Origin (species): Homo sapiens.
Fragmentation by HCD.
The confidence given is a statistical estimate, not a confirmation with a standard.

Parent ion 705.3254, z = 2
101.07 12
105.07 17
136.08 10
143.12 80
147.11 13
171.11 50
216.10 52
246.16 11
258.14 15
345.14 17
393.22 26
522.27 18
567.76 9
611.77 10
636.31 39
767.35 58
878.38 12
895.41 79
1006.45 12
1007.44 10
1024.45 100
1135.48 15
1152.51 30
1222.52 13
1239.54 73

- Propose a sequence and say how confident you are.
  GISQEQMNEFRA - very high

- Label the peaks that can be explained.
  101.07: Imm-Q
143.12: a2
171.11: b2
216.10: internal-SQ
246.16: y2
258.14: b3
345.14: internal-SQE
393.22: y3
522.27: y4
567.76: y9-18^2
636.31: y5
767.35: y6
878.38: y7-17
895.41: y7
1006.45: y8-18
1024.45: y8
1135.48: y9-17
1152.51: y9
1222.52: y10-17
1239.54: y10

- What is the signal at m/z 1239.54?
  The signal at m/z 1239.54 is annotated y10: the last 10 residues (SQEQMNEFRA), charge 1+.

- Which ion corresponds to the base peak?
  Peak m/z 1024.45 -> y8: the last 8 residues (EQMNEFRA), charge 1+.

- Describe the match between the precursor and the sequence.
  The computed m/z is 705.3275; the error is therefore -3.0 ppm.

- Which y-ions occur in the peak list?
  y2, y3, y4, y5, y6, y7, y8, y9 and y10.